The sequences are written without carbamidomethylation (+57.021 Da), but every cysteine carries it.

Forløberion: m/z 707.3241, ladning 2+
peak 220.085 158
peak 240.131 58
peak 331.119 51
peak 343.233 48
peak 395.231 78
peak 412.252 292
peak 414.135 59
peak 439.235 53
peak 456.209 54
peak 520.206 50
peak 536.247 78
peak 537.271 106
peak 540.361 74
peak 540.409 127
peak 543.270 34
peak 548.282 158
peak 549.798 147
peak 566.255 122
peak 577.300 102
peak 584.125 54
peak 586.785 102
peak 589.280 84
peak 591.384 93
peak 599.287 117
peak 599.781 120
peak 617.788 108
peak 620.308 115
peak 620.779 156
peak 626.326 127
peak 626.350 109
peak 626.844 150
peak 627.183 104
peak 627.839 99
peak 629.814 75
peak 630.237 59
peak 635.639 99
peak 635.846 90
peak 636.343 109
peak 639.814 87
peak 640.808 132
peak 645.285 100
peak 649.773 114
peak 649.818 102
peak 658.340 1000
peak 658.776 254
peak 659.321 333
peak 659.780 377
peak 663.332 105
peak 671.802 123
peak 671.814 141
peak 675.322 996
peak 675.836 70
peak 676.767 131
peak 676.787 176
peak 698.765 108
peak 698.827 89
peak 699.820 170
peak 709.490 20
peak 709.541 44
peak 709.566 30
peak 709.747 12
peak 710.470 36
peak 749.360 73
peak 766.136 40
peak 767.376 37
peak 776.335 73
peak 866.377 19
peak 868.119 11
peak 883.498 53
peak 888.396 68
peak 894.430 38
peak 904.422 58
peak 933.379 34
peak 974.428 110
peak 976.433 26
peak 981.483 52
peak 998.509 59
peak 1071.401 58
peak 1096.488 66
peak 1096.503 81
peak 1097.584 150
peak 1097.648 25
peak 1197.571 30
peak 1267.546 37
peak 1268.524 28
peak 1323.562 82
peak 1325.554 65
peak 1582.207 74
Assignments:
y3	343.233
y7	894.430
y8	981.483
y9	1096.503
y11^2	671.802
b5	520.206
b7	776.335
b8	904.422
b9	1071.401
b11	1267.546
y4-H3PO4	412.252
y5-H2O	620.308
y6-NH3	749.360
y8-H3PO4	883.498
y9-H3PO4	998.509
y10-H3PO4	1097.584
y10-H2O^2	589.280
b5-CH4SO	456.209
p-H3PO4^2	658.340
p-CH4SO^2	675.322
Possible identities:
  AM(ox)VDSQQKS(ph)PVK: 0.99
Theoretical neutral mass: 1412.6371 Da | Intensity explained: 35% | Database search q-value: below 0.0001 | Protein match: Dystonin (DST, Q03001) | Position in protein: 1374-1385 | Stretches of unproven order: M2-V3, P10-V11

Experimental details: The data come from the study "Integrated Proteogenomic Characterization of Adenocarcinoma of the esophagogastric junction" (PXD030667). Sample source (organism): Homo sapiens. The proteins had been digested by trypsin. The instrument used was autoflex.